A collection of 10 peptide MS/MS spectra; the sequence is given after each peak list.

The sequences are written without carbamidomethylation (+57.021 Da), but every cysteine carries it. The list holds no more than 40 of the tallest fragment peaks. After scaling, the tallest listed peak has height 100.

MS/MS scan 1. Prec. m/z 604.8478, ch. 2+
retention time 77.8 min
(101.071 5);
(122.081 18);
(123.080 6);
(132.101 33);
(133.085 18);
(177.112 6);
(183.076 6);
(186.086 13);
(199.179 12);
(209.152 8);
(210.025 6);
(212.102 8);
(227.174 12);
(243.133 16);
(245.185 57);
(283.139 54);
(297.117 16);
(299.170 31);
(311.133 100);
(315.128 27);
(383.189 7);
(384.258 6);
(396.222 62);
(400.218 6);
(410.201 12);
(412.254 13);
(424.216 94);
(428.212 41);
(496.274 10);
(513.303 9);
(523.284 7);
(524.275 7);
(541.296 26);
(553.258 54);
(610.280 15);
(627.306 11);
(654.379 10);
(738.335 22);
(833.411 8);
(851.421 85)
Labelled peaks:
| m/z | ion |
|---|---|
| 101.07 | imm(Q) |
| 132.10 | y_1 |
| 183.08 | b_2 |
| 186.09 | GQ internal |
| 212.10 | a_3 |
| 227.17 | y_2-H2O |
| 243.13 | IE internal |
| 245.19 | y_2 |
| 283.14 | a_4 |
| 297.12 | EGQ-H2O internal |
| 299.17 | GQL internal |
| 311.13 | b_4 |
| 315.13 | EGQ internal |
| 396.22 | a_5 |
| 412.25 | GQLI internal |
| 424.22 | b_5 |
| 428.21 | IEGQ internal |
| 553.26 | b_6 |
| 610.28 | b_7 |
| 738.34 | b_8 |
| 833.41 | b_9-H2O |
| 851.42 | b_9 |
Possible identities:
1) (-17.03)-QAGAIEGQLIII, 99%

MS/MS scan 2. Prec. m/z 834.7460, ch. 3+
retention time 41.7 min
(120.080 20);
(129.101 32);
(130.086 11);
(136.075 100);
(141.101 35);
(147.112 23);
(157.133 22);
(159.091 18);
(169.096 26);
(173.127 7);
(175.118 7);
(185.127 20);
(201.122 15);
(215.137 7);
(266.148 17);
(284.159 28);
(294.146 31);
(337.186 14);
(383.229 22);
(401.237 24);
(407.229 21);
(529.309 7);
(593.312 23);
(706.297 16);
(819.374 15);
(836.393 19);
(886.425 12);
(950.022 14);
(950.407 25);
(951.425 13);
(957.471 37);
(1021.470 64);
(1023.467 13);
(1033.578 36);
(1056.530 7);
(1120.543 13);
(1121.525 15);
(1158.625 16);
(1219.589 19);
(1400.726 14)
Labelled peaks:
| m/z | ion |
|---|---|
| 120.08 | imm(F) |
| 129.10 | y_1-H2O |
| 130.09 | y_1-NH3 |
| 136.08 | imm(Y) |
| 147.11 | y_1 |
| 159.09 | imm(W) |
| 173.13 | a_2 |
| 201.12 | b_2 |
| 284.16 | b_3-H2O |
| 294.15 | y_2 |
| 383.23 | b_4-H2O |
| 401.24 | b_4 |
| 407.23 | y_3 |
| 529.31 | y_4-CH4SO |
| 593.31 | y_4 |
| 836.39 | y_6 |
| 957.47 | y_8-CH4SO |
| 1021.47 | y_8 |
| 1120.54 | y_9 |
Possible identities:
1) LSTVIFSEQVDYVANNEWLM(+15.99)K, 90%

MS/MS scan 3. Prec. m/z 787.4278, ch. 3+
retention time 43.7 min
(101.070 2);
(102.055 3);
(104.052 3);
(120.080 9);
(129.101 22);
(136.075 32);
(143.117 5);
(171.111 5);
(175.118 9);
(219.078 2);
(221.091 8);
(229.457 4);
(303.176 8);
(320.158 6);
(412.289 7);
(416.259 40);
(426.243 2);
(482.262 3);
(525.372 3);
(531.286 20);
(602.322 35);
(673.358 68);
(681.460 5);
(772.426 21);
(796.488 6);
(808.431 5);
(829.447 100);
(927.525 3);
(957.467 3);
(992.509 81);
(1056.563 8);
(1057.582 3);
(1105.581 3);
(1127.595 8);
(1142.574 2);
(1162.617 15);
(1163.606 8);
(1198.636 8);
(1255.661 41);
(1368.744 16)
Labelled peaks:
| m/z | ion |
|---|---|
| 102.06 | imm(E) |
| 104.05 | imm(M) |
| 136.08 | imm(Y) |
| 143.12 | LG-CO internal |
| 171.11 | LG internal |
| 175.12 | y_1 |
| 221.09 | YG internal |
| 303.18 | y_3 |
| 320.16 | YGV internal |
| 412.29 | b_4 |
| 416.26 | y_4 |
| 525.37 | b_5 |
| 531.29 | y_5 |
| 602.32 | y_6 |
| 673.36 | y_7 |
| 681.46 | b_7 |
| 772.43 | y_8 |
| 796.49 | b_8 |
| 829.45 | y_9 |
| 927.53 | b_9 |
| 992.51 | y_10 |
| 1056.56 | b_10 |
| 1127.60 | b_11 |
| 1162.62 | y_12 |
| 1198.64 | b_12 |
| 1255.66 | b_13 |
| 1368.74 | b_14 |
Possible identities:
1) KLGILGVDMEAAGIYGVAADLGAR, 99%

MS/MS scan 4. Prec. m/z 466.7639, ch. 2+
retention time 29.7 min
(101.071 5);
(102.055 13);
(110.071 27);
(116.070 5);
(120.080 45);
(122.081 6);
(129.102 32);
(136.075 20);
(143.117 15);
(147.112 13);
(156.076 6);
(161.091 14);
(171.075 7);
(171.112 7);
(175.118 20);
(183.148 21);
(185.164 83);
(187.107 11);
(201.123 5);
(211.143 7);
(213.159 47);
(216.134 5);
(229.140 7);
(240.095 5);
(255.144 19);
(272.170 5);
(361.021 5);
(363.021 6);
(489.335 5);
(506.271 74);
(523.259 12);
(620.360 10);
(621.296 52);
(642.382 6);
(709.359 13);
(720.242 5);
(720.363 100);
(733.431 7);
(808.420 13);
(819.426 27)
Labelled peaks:
| m/z | ion |
|---|---|
| 136.08 | imm(Y) |
| 175.12 | y_1 |
| 185.16 | a_2 |
| 213.16 | b_2 |
| 255.14 | y_2-NH3 |
| 272.17 | y_2 |
| 506.27 | y_4 |
| 621.30 | y_5 |
| 720.36 | y_6 |
| 819.43 | y_7 |
Possible identities:
1) IVVDAYPR, 99%

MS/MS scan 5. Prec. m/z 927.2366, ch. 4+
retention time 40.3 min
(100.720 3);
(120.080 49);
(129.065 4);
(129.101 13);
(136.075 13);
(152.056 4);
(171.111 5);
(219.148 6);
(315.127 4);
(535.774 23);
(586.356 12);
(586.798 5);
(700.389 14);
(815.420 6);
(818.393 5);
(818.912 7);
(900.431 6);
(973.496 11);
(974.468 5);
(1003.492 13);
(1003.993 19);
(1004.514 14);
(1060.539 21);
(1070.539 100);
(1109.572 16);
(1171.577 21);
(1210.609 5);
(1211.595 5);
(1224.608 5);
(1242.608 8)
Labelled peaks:
| m/z | ion |
|---|---|
| 120.08 | imm(F) |
| 129.07 | GA internal |
| 129.10 | y_1-H2O |
| 171.11 | LG internal |
| 315.13 | NAE internal |
| 535.77 | y_10^2 |
| 586.36 | y_5 |
| 700.39 | y_6 |
| 815.42 | y_7 |
| 818.39 | b_15^2 |
| 973.50 | y_9 |
| 1003.49 | b_19^2 |
| 1003.99 | b_19^2 iso1 |
| 1070.54 | y_10 |
| 1109.57 | b_21^2 |
| 1171.58 | y_11 |
| 1224.61 | y_12-H2O |
| 1242.61 | y_12 |
Possible identities:
1) KHPFANQVNAEIANTLGAEIVFVATPGTDNPTQLK, 90%

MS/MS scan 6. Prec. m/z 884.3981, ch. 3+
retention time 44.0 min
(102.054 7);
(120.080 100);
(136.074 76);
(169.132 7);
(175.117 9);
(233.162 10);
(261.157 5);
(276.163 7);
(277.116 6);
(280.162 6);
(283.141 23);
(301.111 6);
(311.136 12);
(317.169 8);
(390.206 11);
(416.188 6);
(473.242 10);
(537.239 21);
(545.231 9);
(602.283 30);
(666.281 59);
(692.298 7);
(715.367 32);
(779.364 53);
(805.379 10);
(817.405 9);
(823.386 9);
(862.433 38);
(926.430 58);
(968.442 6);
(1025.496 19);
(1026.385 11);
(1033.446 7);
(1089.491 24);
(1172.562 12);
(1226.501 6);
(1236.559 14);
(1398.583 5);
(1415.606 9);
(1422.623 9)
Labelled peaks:
| m/z | ion |
|---|---|
| 102.05 | imm(E) |
| 120.08 | imm(F) |
| 136.07 | imm(Y) |
| 175.12 | y_1 |
| 233.16 | FL-CO internal |
| 261.16 | FL internal |
| 276.16 | y_2 |
| 277.12 | FE internal |
| 283.14 | FY-CO internal |
| 301.11 | ENG internal |
| 311.14 | FY internal |
| 390.21 | y_3 |
| 416.19 | b_5-H2O |
| 473.24 | y_4-CH4SO |
| 537.24 | y_4 |
| 545.23 | b_6-H2O |
| 602.28 | y_5-CH4SO |
| 666.28 | y_5 |
| 692.30 | b_7-H2O |
| 715.37 | y_6-CH4SO |
| 779.36 | y_6 |
| 805.38 | b_8-H2O |
| 823.39 | b_8 |
| 862.43 | y_7-CH4SO |
| 926.43 | y_7 |
| 968.44 | b_9-H2O |
| 1025.50 | y_8-CH4SO |
| 1089.49 | y_8 |
| 1172.56 | y_9-CH4SO |
| 1236.56 | y_9 |
| 1398.58 | b_13-NH3 |
| 1415.61 | b_13 |
| 1422.62 | y_11 |
Possible identities:
1) GAGTFEFLYENGEFYFIEM(+15.99)NTR, 99%

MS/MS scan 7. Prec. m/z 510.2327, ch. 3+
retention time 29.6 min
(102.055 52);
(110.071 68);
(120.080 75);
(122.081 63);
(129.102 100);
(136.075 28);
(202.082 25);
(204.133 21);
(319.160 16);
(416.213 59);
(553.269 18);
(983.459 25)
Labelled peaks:
| m/z | ion |
|---|---|
| 102.06 | imm(E) |
| 110.07 | imm(H) |
| 120.08 | imm(F) |
| 129.10 | y_1-H2O |
| 202.08 | b_2 |
| 204.13 | y_2 |
| 319.16 | y_3 |
| 416.21 | y_4 |
| 553.27 | y_5 |
| 983.46 | y_8 |
Possible identities:
1) SNNTEPFWHPDGK, 99%

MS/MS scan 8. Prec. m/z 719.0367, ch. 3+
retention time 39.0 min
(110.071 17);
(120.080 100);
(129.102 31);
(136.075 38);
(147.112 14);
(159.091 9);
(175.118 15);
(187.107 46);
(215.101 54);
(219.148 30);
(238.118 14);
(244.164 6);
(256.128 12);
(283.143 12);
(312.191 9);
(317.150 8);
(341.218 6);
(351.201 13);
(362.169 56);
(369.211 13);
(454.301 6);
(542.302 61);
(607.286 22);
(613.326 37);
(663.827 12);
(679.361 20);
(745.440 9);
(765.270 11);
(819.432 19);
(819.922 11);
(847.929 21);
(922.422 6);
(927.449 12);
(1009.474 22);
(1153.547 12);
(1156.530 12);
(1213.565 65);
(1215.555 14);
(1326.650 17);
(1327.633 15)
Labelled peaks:
| m/z | ion |
|---|---|
| 110.07 | imm(H) |
| 120.08 | imm(F) |
| 175.12 | y_1 |
| 187.11 | a_2 |
| 215.10 | b_2 |
| 238.12 | GPT-H2O internal |
| 256.13 | GPT internal |
| 312.19 | PTL internal |
| 362.17 | b_3 |
| 369.21 | GPTL internal |
| 542.30 | y_6 |
| 607.29 | y_12^2 |
| 663.83 | y_13^2 |
| 679.36 | y_7 |
| 847.93 | y_17^2 |
| 1009.47 | y_10 |
| 1213.57 | y_12 |
| 1326.65 | y_13 |
Possible identities:
1) DVFVGPTLIGFSNEHPGAAAR, 99%

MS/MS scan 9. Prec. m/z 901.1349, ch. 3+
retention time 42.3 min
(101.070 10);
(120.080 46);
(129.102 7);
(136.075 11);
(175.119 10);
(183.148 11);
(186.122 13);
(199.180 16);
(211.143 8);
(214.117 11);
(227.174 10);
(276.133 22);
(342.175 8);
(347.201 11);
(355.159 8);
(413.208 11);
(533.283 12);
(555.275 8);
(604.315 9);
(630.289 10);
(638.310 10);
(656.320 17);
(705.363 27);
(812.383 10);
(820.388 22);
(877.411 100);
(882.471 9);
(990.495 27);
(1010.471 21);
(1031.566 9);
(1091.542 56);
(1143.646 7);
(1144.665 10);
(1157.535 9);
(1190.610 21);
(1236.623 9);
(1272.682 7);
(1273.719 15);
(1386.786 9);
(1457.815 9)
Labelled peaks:
| m/z | ion |
|---|---|
| 101.07 | imm(Q) |
| 120.08 | imm(F) |
| 175.12 | y_1 |
| 183.15 | IP-CO internal |
| 199.18 | a_2 |
| 211.14 | IP internal |
| 227.17 | b_2 |
| 276.13 | FQ internal |
| 347.20 | y_3 |
| 355.16 | PAGE internal |
| 533.28 | y_4 |
| 555.28 | PITQD internal |
| 604.32 | y_5 |
| 630.29 | PAGEFQ internal |
| 656.32 | PITQDT internal |
| 705.36 | y_6 |
| 820.39 | y_7 |
| 877.41 | y_8 |
| 990.50 | y_9 |
| 1091.54 | y_10 |
| 1190.61 | y_11 |
Possible identities:
1) IIPITQDTPAGEFQVTLGDTAWTAR, 99%

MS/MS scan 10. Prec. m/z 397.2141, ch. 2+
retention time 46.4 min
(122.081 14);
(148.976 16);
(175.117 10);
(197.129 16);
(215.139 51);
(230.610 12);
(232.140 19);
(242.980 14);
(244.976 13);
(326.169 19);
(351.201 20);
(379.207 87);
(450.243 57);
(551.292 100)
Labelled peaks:
| m/z | ion |
|---|---|
| 175.12 | y_1 |
| 215.14 | a_2 |
| 232.14 | y_2 |
| 326.17 | b_3-H2O |
| 379.21 | y_3 |
| 450.24 | y_4 |
| 551.29 | y_5 |
Possible identities:
1) ELTAFGR, 99%

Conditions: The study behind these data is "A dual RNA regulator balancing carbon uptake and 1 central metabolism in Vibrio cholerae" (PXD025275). Sample source (organism): Vibrio cholerae O1 biovar El Tor str. N16961. Recorded for this sample: material: cell lysate immunoprecipitate; genotype: wild type with empty vector control; treatment: anti-FLAG pull-down; medium: LB; time: mid-log phase. Enzyme used for proteolysis: trypsin. Instrument: Q Exactive Plus, HCD.